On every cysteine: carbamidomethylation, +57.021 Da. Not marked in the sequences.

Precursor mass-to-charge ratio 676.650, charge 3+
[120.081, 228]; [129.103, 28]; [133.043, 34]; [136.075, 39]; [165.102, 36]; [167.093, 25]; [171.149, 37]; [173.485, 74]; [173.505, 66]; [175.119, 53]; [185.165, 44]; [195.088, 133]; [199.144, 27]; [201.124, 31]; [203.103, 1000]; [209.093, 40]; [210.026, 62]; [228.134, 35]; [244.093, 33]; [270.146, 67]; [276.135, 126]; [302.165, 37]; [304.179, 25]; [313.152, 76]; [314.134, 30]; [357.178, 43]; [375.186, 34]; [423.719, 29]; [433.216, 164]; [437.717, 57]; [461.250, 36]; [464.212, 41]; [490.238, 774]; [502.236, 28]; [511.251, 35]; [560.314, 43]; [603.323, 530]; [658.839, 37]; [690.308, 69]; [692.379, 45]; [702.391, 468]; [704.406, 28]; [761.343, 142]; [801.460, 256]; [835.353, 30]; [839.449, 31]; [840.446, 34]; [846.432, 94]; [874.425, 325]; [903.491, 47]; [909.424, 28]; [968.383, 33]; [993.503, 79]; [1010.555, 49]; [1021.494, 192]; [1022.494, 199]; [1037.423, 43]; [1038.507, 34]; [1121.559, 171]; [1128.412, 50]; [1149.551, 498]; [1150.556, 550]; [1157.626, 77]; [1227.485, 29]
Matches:
1. SSLSYEDADCVVVIGGNSR (99%)
Formula: C83H134N24O33S | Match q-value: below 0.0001 | Source protein: Macrophage mannose receptor 1 (Mrc1, Q61830) | Protein positions: 1042-1060 | Species: Mus musculus | Stretches of unproven order: S1-S4, Y5-D9, G16-S18
Fragment matches: imm. C(cam) = 133.043, imm. Y = 136.075, y1 = 175.119, int. IGG = 228.134, b3-H2O = 270.146, y6^2 = 302.165, b4-H2O = 357.178, b4 = 375.186, y4 = 433.216, y5 = 490.238, y6 = 603.323, y7 = 702.391, y8 = 801.460, b8-H2O = 835.353, b9 = 968.383, b10 = 1128.412, b11 = 1227.485

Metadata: Taxonomy: Mus musculus. Proteins were proteolysed with trypsin. Spectra were recorded on Orbitrap Fusion Lumos using HCD fragmentation.